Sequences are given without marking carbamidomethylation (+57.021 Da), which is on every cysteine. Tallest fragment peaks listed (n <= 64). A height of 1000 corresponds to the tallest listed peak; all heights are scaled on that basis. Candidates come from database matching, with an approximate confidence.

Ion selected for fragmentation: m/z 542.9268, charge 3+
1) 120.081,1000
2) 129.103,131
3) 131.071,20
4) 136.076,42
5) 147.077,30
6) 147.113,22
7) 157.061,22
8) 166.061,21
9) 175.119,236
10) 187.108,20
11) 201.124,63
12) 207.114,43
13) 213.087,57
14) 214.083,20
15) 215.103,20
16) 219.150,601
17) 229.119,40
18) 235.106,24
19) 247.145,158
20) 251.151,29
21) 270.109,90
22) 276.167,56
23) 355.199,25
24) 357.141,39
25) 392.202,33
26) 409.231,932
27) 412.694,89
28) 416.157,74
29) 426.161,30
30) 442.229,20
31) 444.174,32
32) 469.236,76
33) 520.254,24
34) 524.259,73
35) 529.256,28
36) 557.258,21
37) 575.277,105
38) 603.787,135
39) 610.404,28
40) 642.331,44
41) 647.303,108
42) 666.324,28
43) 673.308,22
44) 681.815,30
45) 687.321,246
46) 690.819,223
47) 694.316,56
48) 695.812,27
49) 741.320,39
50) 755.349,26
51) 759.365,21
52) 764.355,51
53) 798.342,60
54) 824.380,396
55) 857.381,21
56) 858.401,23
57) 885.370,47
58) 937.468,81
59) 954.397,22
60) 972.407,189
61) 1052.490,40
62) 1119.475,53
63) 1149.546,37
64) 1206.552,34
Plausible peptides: {"VFSSGPDIHYDPHR": "99%"}
Mods: none
Elemental formula: C73H103N21O22
Monoisotopic mass: 1625.7587 Da
Precursor error: -0.1 ppm
Bonds covered: 12 of 13
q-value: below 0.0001
Source protein: Centrosomal protein of 128 kDa (CEP128, Q6ZU80)
Location: 852-865
Observed mass: 1625.759 Da
Order not shown by the fragments: P12-H13
What each peak is:
120.081	imm. F
136.076	imm. Y
175.119	y1
201.124	internal DI-CO
207.114	internal FS-CO
213.087	internal PD
219.150	a2
229.119	internal DI
235.106	internal FS
247.145	b2
251.151	internal IH
270.109	internal GPD
357.141	internal SGPD
392.202	y3-NH3
409.231	y3
412.694	y6 2+
416.157	internal HYD
469.236	y7 2+
524.259	y4
575.277	b6
603.787	y10 2+
647.303	y11 2+
681.815	y12-H2O 2+
687.321	y5
690.819	y12 2+
741.320	internal PDIHYD
755.349	y13-H2O 2+
764.355	y13 2+
824.380	y6
937.468	y7
1052.490	y8
1149.546	y9

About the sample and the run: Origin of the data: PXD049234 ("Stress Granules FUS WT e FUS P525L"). The sample material stems from Homo sapiens. The study characterises the protein content of stress granules in a neural human cell model carrying wild-type FUS or the ALS-linked FUS P525L mutant. Stress granules induced by arsenite were immunoprecipitated through GFP-tagged G3BP1, with beads-only controls, in triplicate. enzyme=trypsin. Note that the data were acquired on Orbitrap Exploris 480 with HCD fragmentation.